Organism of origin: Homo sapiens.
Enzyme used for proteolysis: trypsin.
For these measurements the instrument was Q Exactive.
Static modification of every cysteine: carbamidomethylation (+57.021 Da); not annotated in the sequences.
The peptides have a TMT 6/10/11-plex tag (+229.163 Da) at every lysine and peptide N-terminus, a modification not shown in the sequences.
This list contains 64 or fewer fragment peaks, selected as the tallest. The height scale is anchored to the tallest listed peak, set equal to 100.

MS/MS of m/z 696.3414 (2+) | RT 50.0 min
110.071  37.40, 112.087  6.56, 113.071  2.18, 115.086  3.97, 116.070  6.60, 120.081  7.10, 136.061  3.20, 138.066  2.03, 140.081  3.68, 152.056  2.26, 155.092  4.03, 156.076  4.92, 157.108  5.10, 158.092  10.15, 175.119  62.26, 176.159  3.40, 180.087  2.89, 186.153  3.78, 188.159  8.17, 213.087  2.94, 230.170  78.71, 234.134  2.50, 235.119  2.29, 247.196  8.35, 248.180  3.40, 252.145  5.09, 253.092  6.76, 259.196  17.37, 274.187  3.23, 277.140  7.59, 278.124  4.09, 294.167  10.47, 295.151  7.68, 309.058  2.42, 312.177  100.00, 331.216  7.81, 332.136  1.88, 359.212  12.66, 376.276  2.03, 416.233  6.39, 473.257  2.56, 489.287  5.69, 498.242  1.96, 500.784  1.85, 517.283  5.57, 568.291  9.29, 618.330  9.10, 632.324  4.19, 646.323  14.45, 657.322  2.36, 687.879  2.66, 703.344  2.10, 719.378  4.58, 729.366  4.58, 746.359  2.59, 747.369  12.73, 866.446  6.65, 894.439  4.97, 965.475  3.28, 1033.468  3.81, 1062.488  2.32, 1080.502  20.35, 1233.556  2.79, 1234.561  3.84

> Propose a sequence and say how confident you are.
EGTETFADHR
Chance of being right: 99%

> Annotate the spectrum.
y2 312.177 | whole tag 230.170 | y1 175.119 | immonium H 110.071 | b8 1080.502 | b4 646.323 | b5 747.369 | b1 359.212 | y2-H2O 294.167 | y1-NH3 158.092 | a4 618.330 | a1 331.216 | y2-NH3 295.151 | immonium F 120.081 | internal DH 253.092 | a6 866.446 | immonium R-NH3 112.087 | b2 416.233 | a3 489.287 | b3 517.283 | y1-H2O 157.108 | b6 894.439 | b5-H2O 729.366 | a5 719.378 | y9 1033.468 | b7 965.475 | y6 746.359 | b8-H2O 1062.488 | y4 498.242

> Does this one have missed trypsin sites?
No.

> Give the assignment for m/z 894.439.
m/z 894.439 = b6; the first 6 residues (EGTETF), charge 1+.